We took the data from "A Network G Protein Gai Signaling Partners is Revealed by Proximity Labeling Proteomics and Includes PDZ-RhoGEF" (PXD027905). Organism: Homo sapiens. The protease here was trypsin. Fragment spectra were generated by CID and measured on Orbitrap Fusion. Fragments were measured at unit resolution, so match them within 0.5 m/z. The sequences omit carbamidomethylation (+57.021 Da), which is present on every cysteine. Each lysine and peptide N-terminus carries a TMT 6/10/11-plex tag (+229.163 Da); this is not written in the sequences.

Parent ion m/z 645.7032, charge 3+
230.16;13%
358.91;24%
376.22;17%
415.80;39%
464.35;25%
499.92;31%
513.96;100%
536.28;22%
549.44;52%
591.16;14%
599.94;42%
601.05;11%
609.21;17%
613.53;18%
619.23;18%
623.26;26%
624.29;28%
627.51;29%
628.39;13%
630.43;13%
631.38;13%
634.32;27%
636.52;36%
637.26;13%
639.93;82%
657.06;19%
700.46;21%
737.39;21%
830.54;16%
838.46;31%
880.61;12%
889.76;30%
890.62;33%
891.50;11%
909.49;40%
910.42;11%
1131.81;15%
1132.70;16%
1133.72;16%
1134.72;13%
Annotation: 358.91 = b2^2; 376.22 = y1; 415.80 = b3^2; 464.35 = b4^2; 513.96 = b5^2; 536.28 = y2; 549.44 = b6^2; 599.94 = b7^2; 623.26 = y3; 639.93 = precursor-18^3; 657.06 = b8^2; 700.46 = b9^2; 737.39 = y4; 830.54 = b3; 838.46 = y5; 909.49 = y6; 910.42 = y6+i
Peptide call: KENPVATNSCK
Confidence: 99%
Runners-up: none
Elemental formula: C74[13C]12H146N19[15N]3O25S
Error: +0.7 ppm
Source protein: Zinc finger E-box-binding homeobox 1 (ZEB1, P37275)
Protein positions: 494-504
Measured neutral mass: 1934.088 Da